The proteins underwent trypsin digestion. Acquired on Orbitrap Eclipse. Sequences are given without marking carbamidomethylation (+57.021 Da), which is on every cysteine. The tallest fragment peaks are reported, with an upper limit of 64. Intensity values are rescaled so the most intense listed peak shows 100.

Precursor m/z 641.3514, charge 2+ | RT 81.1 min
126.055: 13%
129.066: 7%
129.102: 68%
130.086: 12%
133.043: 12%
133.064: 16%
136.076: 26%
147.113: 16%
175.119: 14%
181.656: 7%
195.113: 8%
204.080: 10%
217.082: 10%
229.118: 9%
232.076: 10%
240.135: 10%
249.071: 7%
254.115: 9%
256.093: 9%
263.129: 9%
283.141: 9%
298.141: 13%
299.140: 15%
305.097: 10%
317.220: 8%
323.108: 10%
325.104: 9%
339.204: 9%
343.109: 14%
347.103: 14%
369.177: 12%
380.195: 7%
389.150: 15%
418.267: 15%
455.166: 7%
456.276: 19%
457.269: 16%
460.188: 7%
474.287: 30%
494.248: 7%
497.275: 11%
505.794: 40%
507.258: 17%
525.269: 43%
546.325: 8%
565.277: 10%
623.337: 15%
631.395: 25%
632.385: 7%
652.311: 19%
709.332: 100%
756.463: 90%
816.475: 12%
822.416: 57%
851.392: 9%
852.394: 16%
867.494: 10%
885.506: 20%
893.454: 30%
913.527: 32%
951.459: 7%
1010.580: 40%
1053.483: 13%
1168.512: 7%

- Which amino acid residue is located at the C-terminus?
  Arginine (R)

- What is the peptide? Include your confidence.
  [Acetyl]-TQPPGQPVFIR [99%]

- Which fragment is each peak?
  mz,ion
175.119,y1
254.115,b2-H2O
369.177,b3
457.269,y8++
505.794,y9++
631.395,y5
816.475,y7
913.527,y8
1010.580,y9
Looks chimeric with: LDCALGSATSMR, charge 2, m/z 641.30; its peaks: b2 229.118, b3 389.150, b4 460.188, y5 565.277, y6 652.311, y7 709.332, y8 822.416, y9 893.454, y10 1053.483, y11 1168.512